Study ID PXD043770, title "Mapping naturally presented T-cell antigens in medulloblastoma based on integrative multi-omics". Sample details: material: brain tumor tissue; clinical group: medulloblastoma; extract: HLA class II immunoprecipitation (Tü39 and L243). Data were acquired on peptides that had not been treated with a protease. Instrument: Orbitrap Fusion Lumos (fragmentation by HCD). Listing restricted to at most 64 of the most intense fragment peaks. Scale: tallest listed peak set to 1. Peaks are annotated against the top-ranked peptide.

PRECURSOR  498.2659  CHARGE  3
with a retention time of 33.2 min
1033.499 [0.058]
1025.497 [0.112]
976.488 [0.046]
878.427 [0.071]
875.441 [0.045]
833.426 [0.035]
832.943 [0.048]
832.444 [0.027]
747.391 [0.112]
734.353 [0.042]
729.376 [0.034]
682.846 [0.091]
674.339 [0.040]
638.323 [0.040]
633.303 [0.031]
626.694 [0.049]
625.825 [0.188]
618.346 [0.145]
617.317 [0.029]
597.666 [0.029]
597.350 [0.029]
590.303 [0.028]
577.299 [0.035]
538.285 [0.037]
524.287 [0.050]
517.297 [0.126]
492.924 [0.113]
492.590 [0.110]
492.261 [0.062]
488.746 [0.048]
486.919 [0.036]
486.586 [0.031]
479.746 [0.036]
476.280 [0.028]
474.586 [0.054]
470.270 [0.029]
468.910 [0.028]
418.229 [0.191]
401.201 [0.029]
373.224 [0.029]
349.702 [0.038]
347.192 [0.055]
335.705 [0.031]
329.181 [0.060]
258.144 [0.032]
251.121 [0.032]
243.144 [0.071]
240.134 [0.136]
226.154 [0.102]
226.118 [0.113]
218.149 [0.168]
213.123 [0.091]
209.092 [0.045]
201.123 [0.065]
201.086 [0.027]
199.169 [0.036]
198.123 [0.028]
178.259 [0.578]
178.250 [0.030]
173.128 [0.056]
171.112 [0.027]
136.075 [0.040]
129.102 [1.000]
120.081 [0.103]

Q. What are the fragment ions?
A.
218.149 y2 +KA
347.192 y3 +E
418.229 y4 +A
517.297 y5 +V
618.346 y6 +T
747.391 y7 +E
878.427 y8 +M
1025.497 y9 +F
577.299 y10 2+ +K
625.825 y11 2+ +P
682.846 y12 2+ +N
243.144 b2 +KN
875.441 b7
976.488 b8 +T
488.746 b8 2+
538.285 b9 2+ +V
638.323 b11 2+ +AE
201.123 y2-NH3
329.181 y3-H2O
401.201 y4-NH3
617.317 y11-NH3 2+
674.339 y12-NH3 2+
226.118 b2-NH3
597.350 b5-H2O
729.376 b6-NH3
479.746 b8-H2O 2+
492.261 prec-H2O 3+
492.590 prec-NH3 3+
171.112 internal VA
201.086 internal AE
226.154 internal PK
240.134 internal EK-H2O
258.144 internal EK
373.224 internal PKF
633.303 internal PKFME
734.353 internal PKFMET
120.081 immonium F
492.924 prec-NH3 3+ isotope

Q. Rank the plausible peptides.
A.
* KNPKFMETVAEKA, 0.99

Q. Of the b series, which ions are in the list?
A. b2, b7, b8, b9 and b11.

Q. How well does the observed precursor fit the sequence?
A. Expected m/z 498.2658; deviation +0.2 ppm.

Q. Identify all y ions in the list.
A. y2, y3, y4, y5, y6, y7, y8, y9, y10, y11 and y12.

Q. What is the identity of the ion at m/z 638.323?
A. The peak at m/z 638.323 is b11 2+: the first 11 residues (KNPKFMETVAE), charge 2+.